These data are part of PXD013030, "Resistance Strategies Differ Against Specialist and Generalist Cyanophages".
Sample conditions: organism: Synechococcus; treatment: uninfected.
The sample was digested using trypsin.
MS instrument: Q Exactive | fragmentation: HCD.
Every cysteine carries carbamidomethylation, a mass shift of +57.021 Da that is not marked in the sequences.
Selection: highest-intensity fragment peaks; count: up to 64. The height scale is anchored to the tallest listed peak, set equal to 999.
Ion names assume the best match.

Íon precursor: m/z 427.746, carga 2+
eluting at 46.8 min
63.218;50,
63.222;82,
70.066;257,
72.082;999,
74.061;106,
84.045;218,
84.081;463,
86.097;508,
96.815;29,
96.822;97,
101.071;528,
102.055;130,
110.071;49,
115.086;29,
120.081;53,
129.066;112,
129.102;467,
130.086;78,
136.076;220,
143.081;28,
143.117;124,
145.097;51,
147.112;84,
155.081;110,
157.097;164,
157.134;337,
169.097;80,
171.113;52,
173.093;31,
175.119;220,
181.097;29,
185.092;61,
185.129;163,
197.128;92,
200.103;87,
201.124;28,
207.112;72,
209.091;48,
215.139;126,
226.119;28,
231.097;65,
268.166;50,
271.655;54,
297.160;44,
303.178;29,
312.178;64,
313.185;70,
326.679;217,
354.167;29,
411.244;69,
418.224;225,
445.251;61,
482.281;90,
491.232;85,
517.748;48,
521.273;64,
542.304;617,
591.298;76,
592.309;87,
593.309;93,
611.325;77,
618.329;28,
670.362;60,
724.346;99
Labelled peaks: 175.119 -> y1; 303.178 -> y3; 445.251 -> y5; 542.304 -> y6; 271.655 -> y6++; 670.362 -> y7; 185.129 -> b2; 313.185 -> b3; 592.309 -> b7-NH3; 157.134 -> a2; 200.103 -> internal AAG; 70.066 -> imm(P); 84.045 -> imm(Q-NH3); 86.097 -> imm(L/I); 101.071 -> imm(Q)
First choice: ALQPAAGAR
Conf.: confident
Calculated mass: 853.4770 Da
Matched intensity: 37%
Backbone bonds with an ion: 5 of 8
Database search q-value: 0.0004
Neutral mass: 853.477 Da